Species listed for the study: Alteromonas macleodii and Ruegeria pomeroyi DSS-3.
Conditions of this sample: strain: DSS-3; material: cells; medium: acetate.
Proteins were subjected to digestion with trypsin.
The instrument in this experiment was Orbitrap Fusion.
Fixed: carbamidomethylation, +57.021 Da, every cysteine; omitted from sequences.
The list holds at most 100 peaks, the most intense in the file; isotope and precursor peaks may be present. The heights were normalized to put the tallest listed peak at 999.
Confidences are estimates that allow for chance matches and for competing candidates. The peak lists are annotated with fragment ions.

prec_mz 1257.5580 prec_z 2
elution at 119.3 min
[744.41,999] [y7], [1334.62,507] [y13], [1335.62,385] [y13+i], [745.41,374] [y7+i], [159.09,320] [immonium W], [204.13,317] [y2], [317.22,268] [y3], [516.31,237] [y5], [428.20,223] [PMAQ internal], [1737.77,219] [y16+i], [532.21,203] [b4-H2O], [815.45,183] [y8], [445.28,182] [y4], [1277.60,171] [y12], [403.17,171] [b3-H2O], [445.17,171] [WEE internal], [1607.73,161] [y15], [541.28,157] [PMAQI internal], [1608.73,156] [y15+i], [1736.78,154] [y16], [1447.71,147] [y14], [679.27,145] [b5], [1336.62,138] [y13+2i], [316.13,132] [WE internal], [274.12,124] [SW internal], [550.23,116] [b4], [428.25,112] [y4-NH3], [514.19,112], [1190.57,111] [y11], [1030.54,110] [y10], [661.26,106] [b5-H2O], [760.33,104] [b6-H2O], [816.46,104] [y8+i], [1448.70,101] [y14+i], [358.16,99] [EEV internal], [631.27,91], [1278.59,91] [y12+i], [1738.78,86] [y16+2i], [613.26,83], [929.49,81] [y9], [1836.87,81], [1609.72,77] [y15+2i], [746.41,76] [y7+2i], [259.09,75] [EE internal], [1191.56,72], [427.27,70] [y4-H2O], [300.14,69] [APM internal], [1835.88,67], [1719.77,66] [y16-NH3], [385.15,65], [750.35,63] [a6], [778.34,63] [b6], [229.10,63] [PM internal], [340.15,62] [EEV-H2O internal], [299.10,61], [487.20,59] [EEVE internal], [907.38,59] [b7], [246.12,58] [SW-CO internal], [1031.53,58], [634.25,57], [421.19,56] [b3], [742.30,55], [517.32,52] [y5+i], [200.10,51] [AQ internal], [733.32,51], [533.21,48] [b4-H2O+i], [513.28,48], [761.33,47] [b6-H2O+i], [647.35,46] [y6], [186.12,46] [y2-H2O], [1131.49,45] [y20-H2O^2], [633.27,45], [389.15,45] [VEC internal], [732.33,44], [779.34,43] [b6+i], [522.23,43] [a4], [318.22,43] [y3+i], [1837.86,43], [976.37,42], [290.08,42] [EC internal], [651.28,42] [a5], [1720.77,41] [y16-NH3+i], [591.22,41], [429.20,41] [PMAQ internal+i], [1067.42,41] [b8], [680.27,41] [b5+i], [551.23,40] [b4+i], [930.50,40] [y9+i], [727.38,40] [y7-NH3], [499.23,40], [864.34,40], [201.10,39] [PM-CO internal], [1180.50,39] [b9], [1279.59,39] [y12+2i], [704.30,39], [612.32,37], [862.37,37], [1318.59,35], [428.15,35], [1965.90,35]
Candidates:
#1 FSWEEVECLGSCTNAPMAQIGK	99%
Mods: only the fixed ones | Theoretical neutral mass: 2513.1025 Da | Mass error: -0.4 ppm | Share of listed intensity explained: 87% | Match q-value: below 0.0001 | Species: Ruegeria pomeroyi | Stretches of unproven order: F1-W3, G21-K22